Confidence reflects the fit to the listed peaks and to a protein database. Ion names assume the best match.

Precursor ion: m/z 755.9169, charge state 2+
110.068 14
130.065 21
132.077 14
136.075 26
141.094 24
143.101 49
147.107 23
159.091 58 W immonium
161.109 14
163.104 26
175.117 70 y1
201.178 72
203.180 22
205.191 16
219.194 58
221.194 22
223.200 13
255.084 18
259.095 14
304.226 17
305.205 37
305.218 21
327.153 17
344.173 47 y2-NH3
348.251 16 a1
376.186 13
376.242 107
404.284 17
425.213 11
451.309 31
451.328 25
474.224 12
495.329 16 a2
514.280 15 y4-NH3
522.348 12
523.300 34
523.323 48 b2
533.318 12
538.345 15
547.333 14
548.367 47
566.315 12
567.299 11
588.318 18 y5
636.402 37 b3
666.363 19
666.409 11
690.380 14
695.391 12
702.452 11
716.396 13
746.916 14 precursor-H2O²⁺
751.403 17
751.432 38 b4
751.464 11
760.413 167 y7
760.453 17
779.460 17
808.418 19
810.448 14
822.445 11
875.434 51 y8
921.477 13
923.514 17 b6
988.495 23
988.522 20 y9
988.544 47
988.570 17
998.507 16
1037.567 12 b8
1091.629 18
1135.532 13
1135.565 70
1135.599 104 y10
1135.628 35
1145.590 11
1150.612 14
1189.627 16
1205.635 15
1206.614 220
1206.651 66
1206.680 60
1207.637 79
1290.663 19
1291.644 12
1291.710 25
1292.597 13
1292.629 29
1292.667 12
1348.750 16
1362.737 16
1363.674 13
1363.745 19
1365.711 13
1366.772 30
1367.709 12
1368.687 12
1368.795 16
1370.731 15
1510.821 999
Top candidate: (+304.21)-AFLDATGGLWR - 99%
Elemental formula: C63[13C]7H107N18[15N]O18
Calculated monoisotopic mass: 1509.8247 Da
Error: -3.6 ppm
Share of listed intensity explained: 19%
Bond coverage: 7 of 10

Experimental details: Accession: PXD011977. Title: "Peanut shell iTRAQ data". The sample material stems from Arachis hypogaea. Protein digestion was performed with trypsin. The mass spectrometer used for acquisition was TripleTOF 5600.